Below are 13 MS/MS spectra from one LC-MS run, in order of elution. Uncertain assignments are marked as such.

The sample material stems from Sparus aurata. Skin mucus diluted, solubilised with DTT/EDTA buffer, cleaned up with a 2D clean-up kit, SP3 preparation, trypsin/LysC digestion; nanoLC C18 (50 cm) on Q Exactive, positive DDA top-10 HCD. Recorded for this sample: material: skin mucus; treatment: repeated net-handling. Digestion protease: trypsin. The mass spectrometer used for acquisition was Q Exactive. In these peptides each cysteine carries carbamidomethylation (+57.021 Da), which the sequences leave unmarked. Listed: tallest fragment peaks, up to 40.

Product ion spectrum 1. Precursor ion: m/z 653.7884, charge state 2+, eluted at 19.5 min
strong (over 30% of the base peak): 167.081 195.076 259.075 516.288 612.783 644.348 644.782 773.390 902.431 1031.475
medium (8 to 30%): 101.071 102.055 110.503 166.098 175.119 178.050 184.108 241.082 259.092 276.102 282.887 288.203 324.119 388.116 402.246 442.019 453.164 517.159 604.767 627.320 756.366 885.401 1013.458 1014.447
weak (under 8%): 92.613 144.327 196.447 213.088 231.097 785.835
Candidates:
- QM[Oxidation]EEEQNNLR | 99%
Protein's organism: Sparus aurata
Residues the ladder does not order: Q1-M2
Peak labels: 644.782 is precursor-H2O++ | 1031.475 is y8 | 259.075 is b2-NH3 | 773.390 is y6 | 516.288 is y4 | 644.348 is y5 | 902.431 is y7 | 388.116 is b3-NH3 | 175.119 is y1 | 101.071 is a1 | 259.092 is internal EE | 288.203 is y2 | 402.246 is y3 | 627.320 is y5-NH3 | 1013.458 is y8-H2O | 885.401 is y7-NH3 | 102.055 is immonium E | 241.082 is internal EE-H2O | 1014.447 is y8-NH3 | 756.366 is y6-NH3 | 517.159 is b4-NH3 | 276.102 is b2 | 231.097 is internal EE-CO

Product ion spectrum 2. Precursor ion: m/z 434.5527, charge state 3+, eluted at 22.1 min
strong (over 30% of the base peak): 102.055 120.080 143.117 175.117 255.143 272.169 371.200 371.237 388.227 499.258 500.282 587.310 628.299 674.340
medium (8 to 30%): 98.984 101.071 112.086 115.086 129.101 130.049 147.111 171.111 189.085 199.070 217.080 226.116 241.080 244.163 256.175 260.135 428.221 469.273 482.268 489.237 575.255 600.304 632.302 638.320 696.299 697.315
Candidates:
- RVDQESSEVPR | 99%
Residues the ladder does not order: R1-V2
Peak labels: 102.055 is immonium E | 371.200 is b3 | 499.258 is b4 | 587.310 is y5 | 272.169 is y2 | 371.237 is y3 | 674.340 is y6 | 628.299 is b5 | 500.282 is y4 | 255.143 is y2-NH3 | 175.117 is y1 | 120.080 is b2-NH3++ | 600.304 is a5 | 256.175 is b2 | 101.071 is immonium Q | 217.080 is internal ES | 697.315 is b6-H2O | 199.070 is internal ES-H2O | 482.268 is y4-H2O | 189.085 is internal ES-CO | 112.086 is immonium R-NH3

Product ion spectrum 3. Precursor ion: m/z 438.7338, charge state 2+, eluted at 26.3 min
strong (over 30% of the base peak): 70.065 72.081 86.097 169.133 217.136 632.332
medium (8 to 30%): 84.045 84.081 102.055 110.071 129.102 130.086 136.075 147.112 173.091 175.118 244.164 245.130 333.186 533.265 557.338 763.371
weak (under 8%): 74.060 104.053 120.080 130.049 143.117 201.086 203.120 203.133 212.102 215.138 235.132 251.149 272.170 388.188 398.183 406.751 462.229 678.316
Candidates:
- IMVAEGTR | 99%
Protein's organism: Sparus aurata
Residues the ladder does not order: G6-T7
Peak labels: 86.097 is immonium L/I | 217.136 is a2 | 632.332 is y6 | 72.081 is immonium V | 102.055 is immonium E | 533.265 is y5 | 245.130 is b2 | 84.045 is immonium E-H2O | 763.371 is y7 | 175.118 is y1 | 333.186 is y3 | 173.091 is internal AE-CO | 74.060 is immonium T | 104.053 is immonium M | 462.229 is y4 | 201.086 is internal AE

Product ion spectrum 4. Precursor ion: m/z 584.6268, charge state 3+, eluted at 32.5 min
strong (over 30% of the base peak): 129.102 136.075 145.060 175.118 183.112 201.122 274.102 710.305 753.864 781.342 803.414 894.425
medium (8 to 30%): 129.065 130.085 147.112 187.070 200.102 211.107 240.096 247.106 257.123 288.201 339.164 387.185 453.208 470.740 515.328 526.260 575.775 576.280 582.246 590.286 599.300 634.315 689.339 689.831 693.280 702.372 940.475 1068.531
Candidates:
- EVQQAQQHCQNLLR | 99%
Protein's organism: Sparus aurata
Residues the ladder does not order: E1-Q4, A5-Q6, C9-Q10, N11-L12
Peak labels: 175.118 is y1 | 201.122 is a2 | 803.414 is y6 | 753.864 is y12-NH3++ | 339.164 is b3-H2O | 470.740 is y7++ | 689.831 is y11-NH3++ | 940.475 is y7 | 288.201 is y2 | 211.107 is b2-H2O | 634.315 is y10++ | 590.286 is y9-NH3++ | 1068.531 is y8 | 526.260 is y8-NH3++ | 515.328 is y4
Likely also present: SGELAQEYDR (2+, m/z 584.27): 145.060 is b2 | 274.102 is b3 | 387.185 is b4 | 453.208 is y3 | 582.246 is y4 | 710.305 is y5 | 781.342 is y6 | 894.425 is y7

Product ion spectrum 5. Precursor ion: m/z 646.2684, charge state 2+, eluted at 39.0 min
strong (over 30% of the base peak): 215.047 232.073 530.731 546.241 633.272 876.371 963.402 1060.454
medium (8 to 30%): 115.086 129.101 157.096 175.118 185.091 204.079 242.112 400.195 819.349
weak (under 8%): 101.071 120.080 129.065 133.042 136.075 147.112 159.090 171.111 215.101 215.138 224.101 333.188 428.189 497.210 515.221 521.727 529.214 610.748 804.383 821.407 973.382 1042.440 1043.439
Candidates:
- ACPSGWSPCGGR | 99%
Protein's organism: Sparus aurata
Residues the ladder does not order: P8-G11
Peak labels: 1060.454 is y10 | 530.731 is y10++ | 633.272 is y6 | 232.073 is b2 | 963.402 is y9 | 546.241 is y5 | 876.371 is y8 | 204.079 is a2 | 185.091 is internal PS | 819.349 is y7 | 157.096 is internal PS-CO | 242.112 is internal PSG | 175.118 is y1 | 224.101 is internal PSG-H2O | 515.221 is internal PSGWS | 159.090 is immonium W | 529.214 is y5-NH3 | 521.727 is y10-H2O++ | 133.042 is immonium C(cam) | 428.189 is internal PSGW | 1043.439 is y10-H2O isotope | 610.748 is y11++ | 1042.440 is y10-H2O

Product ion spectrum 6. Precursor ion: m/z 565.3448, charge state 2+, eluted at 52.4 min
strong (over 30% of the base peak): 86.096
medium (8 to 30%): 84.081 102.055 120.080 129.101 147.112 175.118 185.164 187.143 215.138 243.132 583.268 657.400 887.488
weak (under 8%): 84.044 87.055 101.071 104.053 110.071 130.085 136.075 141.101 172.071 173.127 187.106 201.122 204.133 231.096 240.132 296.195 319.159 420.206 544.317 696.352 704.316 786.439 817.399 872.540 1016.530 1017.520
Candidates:
- KEVAVLETIK | 60%
- none of these | 40%
Peak labels: 86.096 is immonium L/I | 129.101 is y1-H2O | 84.081 is immonium K-NH3 | 147.112 is y1 | 102.055 is immonium E | 130.085 is y1-NH3 | 84.044 is immonium E-H2O | 872.540 is y8 | 240.132 is b2-H2O

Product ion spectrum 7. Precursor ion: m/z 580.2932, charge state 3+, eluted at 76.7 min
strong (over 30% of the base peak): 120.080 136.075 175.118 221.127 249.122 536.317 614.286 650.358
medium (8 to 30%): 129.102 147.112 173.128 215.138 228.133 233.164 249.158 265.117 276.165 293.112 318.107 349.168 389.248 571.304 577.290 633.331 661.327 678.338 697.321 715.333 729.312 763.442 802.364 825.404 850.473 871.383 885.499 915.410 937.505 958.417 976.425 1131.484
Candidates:
- IRNDDTSSSINFLTR | 99%
Protein's organism: Sparus aurata
Residues the ladder does not order: I1-D5
Peak labels: 650.358 is y5 | 120.080 is immonium F | 614.286 is b5 | 536.317 is y4 | 175.118 is y1 | 389.248 is y3 | 958.417 is b9-H2O | 976.425 is b9 | 850.473 is y7 | 715.333 is b6 | 763.442 is y6 | 937.505 is y8 | 276.165 is y2 | 802.364 is b7 | 633.331 is y5-NH3 | 871.383 is b8-H2O | 215.138 is internal LT | 349.168 is b6-H2O++ | 697.321 is b6-H2O | 228.133 is internal IN

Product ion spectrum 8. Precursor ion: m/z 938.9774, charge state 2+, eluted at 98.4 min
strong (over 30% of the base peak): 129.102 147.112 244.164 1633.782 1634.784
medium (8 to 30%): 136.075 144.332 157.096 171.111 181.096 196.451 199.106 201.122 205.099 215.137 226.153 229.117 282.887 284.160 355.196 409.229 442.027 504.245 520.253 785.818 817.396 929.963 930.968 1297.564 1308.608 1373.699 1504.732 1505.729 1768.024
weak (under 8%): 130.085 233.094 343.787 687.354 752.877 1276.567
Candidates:
- KEASDLLRSELMMEPK | 90%
Protein's organism: Sparus aurata
Residues the ladder does not order: K1-M12
Peak labels: 244.164 is y2 | 129.102 is y1-H2O | 1634.784 is b14 isotope | 1633.782 is b14 | 147.112 is y1 | 226.153 is y2-H2O | 355.196 is y3-H2O | 1505.729 is b13 isotope | 1504.732 is b13 | 817.396 is b14++ | 1373.699 is b12 | 504.245 is y4 | 929.963 is precursor-H2O++ | 687.354 is b12++ | 130.085 is y1-NH3 | 752.877 is b13++

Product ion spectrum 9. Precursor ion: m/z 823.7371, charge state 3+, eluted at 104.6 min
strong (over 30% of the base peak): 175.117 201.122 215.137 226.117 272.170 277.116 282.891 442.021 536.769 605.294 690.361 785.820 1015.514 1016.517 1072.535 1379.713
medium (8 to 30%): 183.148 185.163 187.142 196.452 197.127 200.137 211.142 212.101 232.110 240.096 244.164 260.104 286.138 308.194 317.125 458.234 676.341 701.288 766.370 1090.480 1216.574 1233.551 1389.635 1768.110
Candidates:
- FELPMGASEQPPLPQQTQNQTK | 60%
- none of these | 40%
Peak labels: 1072.535 is y9 | 690.361 is y12++ | 277.116 is b2 | 536.769 is y9++ | 1379.713 is y12 | 1090.480 is b10 | 260.104 is internal MGA | 308.194 is internal PPL

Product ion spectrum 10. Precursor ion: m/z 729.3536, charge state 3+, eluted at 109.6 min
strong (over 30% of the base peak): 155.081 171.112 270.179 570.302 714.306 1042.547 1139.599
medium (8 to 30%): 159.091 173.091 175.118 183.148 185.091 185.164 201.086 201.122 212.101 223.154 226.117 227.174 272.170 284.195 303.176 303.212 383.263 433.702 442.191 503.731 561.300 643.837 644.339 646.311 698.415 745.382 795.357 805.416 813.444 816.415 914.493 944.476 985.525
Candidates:
- HATQDELAASAFQAVDLDQR | 90%
Protein's organism: Sparus aurata
Residues the ladder does not order: H1-L7, A9-F12, D16-D18
Peak labels: 816.415 is y7 | 175.118 is y1 | 303.176 is y2 | 745.382 is y6 | 795.357 is b7 | 944.476 is y8 | 433.702 is b8++ | 646.311 is y5 | 503.731 is b10-H2O++

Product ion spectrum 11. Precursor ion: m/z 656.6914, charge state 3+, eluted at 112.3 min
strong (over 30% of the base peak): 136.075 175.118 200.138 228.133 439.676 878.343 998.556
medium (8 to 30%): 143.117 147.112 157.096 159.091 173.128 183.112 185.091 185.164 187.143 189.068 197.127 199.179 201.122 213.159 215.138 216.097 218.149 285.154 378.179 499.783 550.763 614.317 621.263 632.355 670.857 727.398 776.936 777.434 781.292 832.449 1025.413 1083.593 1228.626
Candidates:
- MGVQVIINDPEKLDQIR | 90%
Protein's organism: Sparus aurata
Residues the ladder does not order: M1-G2, V3-Q4, N8-D9, P10-I16
Peak labels: 998.556 is y8 | 175.118 is y1 | 727.398 is y12++ | 670.857 is y11++ | 189.068 is b2 | 777.434 is y13++ isotope | 499.783 is y8++ | 776.936 is y13++ | 832.449 is y14-NH3++ | 285.154 is internal GVQ | 614.317 is y10++
Likely also present: GCTM[Oxidation]YVTLFPCNECAK (3+, m/z 656.28): 147.112 is y1 | 218.149 is y2 | 378.179 is y3 | 621.263 is y5 | 781.292 is y6 | 878.343 is y7 | 1025.413 is y8

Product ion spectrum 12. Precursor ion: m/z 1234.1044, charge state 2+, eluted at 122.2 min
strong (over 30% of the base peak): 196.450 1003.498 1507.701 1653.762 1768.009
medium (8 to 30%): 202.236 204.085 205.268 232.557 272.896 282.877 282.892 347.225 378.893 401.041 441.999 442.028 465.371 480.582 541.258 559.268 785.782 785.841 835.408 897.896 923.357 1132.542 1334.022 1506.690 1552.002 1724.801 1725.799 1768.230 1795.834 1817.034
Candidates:
- LASGETLAAFCLTEPASGSDAASIK | 90%
Protein's organism: Sparus aurata
Residues the ladder does not order: L1-T6, C11-T13, P15-A16, S17-A22, S23-K25
Peak labels: 1003.498 is y11 | 1653.762 is y16 | 1725.799 is y17 isotope | 1724.801 is y17 | 541.258 is b6-H2O | 347.225 is y3 | 1132.542 is y12 | 1506.690 is y15 | 835.408 is y9 | 1795.834 is y18 | 559.268 is b6

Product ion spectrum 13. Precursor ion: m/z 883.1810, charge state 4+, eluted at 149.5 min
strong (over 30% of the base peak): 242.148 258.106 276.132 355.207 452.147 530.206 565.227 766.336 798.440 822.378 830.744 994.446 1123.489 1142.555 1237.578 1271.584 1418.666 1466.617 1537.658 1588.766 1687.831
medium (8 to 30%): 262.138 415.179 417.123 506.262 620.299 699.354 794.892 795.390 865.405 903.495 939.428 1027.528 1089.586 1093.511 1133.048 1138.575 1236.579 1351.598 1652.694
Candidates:
- FQSSAVMALQESSEAYLVGLFEDTNLCAIHAK | 90%
Protein's organism: Sparus aurata
Residues the ladder does not order: F1-Q2, S3-V6, M7-A8, L9-L17, G19-L20, T24-L26, C27-I29, H30-K32
Peak labels: 1588.766 is y14 | 1418.666 is y12 | 822.378 is b8 | 355.207 is y3 | 276.132 is b2 | 1271.584 is y11 | 1142.555 is y10 | 1687.831 is y15 | 1027.528 is y9 | 699.354 is y6 | 620.299 is b6 | 795.390 is y14++ isotope | 794.892 is y14++